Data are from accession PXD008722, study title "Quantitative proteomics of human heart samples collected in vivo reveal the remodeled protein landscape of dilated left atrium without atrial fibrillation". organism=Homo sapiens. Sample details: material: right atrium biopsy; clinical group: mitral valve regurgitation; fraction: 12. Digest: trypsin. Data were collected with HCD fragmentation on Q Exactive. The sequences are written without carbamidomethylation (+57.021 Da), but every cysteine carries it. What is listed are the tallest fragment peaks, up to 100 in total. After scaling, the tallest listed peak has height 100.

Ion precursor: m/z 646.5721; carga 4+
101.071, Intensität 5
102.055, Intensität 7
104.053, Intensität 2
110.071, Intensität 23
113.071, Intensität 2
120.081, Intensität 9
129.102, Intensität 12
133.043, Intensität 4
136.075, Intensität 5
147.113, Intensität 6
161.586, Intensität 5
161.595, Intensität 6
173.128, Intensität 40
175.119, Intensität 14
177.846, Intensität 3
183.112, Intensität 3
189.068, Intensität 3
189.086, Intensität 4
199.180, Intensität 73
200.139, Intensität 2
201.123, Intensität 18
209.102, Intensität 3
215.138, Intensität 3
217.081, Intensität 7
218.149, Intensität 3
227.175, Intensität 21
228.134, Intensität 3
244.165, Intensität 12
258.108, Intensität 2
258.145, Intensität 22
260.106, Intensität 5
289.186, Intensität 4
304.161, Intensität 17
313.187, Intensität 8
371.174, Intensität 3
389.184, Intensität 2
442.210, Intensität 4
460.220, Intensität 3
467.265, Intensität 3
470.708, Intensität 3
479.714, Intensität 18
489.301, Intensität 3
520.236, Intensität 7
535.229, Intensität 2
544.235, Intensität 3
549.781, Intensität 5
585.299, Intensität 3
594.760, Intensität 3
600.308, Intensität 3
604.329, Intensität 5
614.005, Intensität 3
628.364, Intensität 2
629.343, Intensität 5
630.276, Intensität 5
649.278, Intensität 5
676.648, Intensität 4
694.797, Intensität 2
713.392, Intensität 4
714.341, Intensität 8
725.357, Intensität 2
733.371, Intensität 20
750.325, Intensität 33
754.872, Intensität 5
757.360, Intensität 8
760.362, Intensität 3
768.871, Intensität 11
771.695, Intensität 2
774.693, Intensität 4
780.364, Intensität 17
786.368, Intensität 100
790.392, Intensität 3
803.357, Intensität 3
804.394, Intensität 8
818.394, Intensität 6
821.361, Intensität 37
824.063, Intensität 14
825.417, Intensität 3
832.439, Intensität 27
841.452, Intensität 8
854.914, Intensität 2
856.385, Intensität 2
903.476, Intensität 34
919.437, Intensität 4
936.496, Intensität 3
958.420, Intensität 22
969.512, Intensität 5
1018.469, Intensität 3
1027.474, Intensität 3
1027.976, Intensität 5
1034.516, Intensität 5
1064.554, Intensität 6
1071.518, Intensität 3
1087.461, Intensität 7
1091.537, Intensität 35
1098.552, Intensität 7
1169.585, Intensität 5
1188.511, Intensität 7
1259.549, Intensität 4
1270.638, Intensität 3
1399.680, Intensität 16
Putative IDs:
* IISEINRLQQEATEHATESEER: 0.99
Formula: C106H175N33O42; Explained intensity: 50%; Backbone bonds with an ion: 16 of 21; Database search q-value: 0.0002; Order not shown by the fragments: N6-Q10, S19-E20
Assignments: 101.071 [immonium Q] | 102.055 [immonium E] | 110.071 [immonium H] | 175.119 [y(1)] | 189.086 [internal SE-CO] | 199.180 [a(2)] | 200.139 [internal IN-CO] | 209.102 [internal HA] | 217.081 [internal SE] | 227.175 [b(2)] | 228.134 [internal IN] | 258.108 [internal QE] | 304.161 [y(2)] | 470.708 [y(8)-H2O 2+] | 479.714 [y(8) 2+] | 520.236 [y(4)] | 535.229 [y(9)-H2O 2+] | 544.235 [y(9) 2+] | 594.760 [y(10) 2+] | 630.276 [y(11) 2+] | 649.278 [y(5)] | 676.648 [y(17) 3+] | 694.797 [y(12) 2+] | 714.341 [y(18) 3+] | 750.325 [y(6)] | 757.360 [y(19) 3+] | 786.368 [y(20) 3+] | 803.357 [y(7)-H2O] | 821.361 [y(7)] | 824.063 [y(21) 3+] | 958.420 [y(8)] | 1087.461 [y(9)] | 1188.511 [y(10)] | 1259.549 [y(11)]
Likely also present: SLGMAVEDTVAAK (2+, m/z 646.33): 147.113 [y(1)] | 201.123 [b(2)] | 218.149 [y(2)] | 258.145 [b(3)] | 289.186 [y(3)] | 389.184 [b(4)] | 460.220 [b(5)] | 489.301 [y(5)] | 604.329 [y(6)] | 733.371 [y(7)] | 832.439 [y(8)] | 903.476 [y(9)] | 1034.516 [y(10)] | 1091.537 [y(11)]